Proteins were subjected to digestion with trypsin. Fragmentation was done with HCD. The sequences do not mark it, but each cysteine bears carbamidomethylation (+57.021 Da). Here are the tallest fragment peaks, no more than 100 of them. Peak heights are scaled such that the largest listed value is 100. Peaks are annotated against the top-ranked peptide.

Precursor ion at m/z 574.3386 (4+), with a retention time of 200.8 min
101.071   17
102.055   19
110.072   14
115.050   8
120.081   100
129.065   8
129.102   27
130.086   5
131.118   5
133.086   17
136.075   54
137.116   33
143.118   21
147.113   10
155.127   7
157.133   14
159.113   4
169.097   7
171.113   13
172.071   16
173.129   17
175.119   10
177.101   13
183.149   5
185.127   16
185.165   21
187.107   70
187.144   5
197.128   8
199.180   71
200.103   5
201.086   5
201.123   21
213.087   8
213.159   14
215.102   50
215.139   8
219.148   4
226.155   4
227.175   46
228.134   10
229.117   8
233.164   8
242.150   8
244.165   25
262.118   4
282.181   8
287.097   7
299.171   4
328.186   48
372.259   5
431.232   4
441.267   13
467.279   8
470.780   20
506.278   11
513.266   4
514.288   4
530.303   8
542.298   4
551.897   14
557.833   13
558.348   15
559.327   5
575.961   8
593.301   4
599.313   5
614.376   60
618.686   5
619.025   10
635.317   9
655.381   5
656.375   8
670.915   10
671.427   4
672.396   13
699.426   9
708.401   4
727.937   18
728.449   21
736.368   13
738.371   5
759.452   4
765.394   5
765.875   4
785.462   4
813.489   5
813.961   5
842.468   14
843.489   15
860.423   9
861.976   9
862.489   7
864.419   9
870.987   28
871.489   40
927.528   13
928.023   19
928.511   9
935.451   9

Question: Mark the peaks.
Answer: 147.113 (y(1) +K) | 244.165 (y(2) +P) | 372.259 (y(3) +K) | 557.833 (y(9)++) | 614.376 (y(10)++ +L) | 670.915 (y(11)++ +I) | 699.426 (y(12)++ +G) | 727.937 (y(13)++ +G) | 785.462 (y(14)++ +D) | 813.961 (y(15)++ +G) | 842.468 (y(16)++ +G) | 870.987 (y(17)++ +G) | 927.528 (y(18)++ +L) | 618.686 (y(18)+++) | 656.375 (y(19)+++ +I) | 215.102 (b(2) +DV) | 328.186 (b(3) +L) | 441.267 (b(4) +I) | 129.102 (y(1)-H2O) | 130.086 (y(1)-NH3) | 226.155 (y(2)-H2O) | 861.976 (y(17)-H2O++) | 187.107 (a(2)) | 172.071 (internal-GGG) | 228.134 (internal-LGG) | 287.097 (internal-GGGD) | 102.055 (immonium E) | 619.025 (y(18)+++ isotope) | 871.489 (y(17)++ isotope) | 928.023 (y(18)++ isotope)

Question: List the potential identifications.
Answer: DVLILGGGDGGILCEIVKLKPK (very high, 99%)

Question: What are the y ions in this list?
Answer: y1, y2, y3, y9, y10, y11, y12, y13, y14, y15, y16, y17, y18 and y19.

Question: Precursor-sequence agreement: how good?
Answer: The error is +7.6 ppm, given a calculated m/z of 574.3343.

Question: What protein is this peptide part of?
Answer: Spermine synthase (SMS, P52788), residues 193 to 214.